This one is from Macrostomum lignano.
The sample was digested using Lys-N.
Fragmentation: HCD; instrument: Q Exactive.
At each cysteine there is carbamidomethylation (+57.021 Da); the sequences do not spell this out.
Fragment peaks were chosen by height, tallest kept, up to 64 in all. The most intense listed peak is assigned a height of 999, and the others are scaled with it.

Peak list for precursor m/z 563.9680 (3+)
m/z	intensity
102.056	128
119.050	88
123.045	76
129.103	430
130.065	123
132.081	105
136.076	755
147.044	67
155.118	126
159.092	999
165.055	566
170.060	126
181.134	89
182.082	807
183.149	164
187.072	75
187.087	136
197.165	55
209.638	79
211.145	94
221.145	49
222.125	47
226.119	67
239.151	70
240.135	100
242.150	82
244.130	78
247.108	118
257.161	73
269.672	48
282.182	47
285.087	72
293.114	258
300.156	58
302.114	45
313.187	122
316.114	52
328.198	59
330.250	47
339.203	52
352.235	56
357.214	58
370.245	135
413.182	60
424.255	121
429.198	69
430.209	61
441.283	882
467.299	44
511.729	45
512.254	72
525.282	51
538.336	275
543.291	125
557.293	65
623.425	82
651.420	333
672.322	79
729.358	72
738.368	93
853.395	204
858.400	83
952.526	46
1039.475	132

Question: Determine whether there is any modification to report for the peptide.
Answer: Nope.

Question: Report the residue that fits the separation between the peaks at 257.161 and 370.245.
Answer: Measured gap 113.084 versus residue mass 113.084: a match to leucine or isoleucine (L/I).

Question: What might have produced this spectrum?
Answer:
#1 KQLAPIWDKLGEEY [99%]

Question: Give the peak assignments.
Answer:
102.056 immonium E
136.076 immonium Y
159.092 immonium W
182.082 y1
183.149 internal PI-CO
187.072 internal GE
211.145 internal PI
221.145 b4 2+
239.151 b2-H2O
240.135 b2-NH3
242.150 internal QL
244.130 internal DK
257.161 b2
269.672 b5 2+
282.182 internal LAP
293.114 y2-H2O
300.156 internal LGE
302.114 internal WD
313.187 internal QLA
316.114 internal GEE
352.235 b3-H2O
357.214 internal DKL
370.245 b3
424.255 b4-NH3
429.198 internal LGEE
430.209 internal WDK
441.283 b4
511.729 y8-NH3 2+
512.254 internal PIWD
538.336 b5
543.291 internal IWDK
623.425 a6
651.420 b6
738.368 y6
853.395 y7
952.526 b8
1039.475 y8

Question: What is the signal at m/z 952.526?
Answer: The ion observed at m/z 952.526 is b8. It represents the first 8 residues (KQLAPIWD), charge 1+.

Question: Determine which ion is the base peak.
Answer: m/z: 159.092 | Ion: immonium W | Description: the immonium ion of tryptophan

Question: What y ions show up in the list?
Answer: y1, y6, y7 and y8.

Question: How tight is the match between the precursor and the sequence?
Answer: Theory gives m/z 563.9664; the error is then +2.8 ppm.